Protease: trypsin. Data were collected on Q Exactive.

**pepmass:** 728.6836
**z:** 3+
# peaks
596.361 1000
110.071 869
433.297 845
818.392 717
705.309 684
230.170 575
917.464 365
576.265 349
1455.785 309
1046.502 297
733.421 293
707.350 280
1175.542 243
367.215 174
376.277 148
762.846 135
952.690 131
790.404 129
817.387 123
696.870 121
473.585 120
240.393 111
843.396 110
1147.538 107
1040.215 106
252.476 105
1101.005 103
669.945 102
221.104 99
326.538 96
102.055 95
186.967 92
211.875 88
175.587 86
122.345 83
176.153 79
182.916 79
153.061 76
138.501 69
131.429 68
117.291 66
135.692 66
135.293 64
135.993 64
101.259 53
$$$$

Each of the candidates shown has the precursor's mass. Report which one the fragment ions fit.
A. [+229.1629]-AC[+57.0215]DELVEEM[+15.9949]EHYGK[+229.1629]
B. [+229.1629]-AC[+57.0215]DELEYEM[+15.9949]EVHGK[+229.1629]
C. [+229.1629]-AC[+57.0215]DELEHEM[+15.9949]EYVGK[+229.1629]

A fits best. Matching b and y ions: 11 for A, 5 for B and 5 for C.

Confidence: almost certain
Peaks accounted for: 102.055 E immonium, 110.071 H immonium, 230.170 whole tag, 367.215 y4++, 376.277 y1, 433.297 y2, 576.265 b3, 596.361 y3, 705.309 b4, 707.350 precursor-CH4SO+++, 733.421 y4, 818.392 b5, 917.464 b6, 1046.502 b7, 1175.542 b8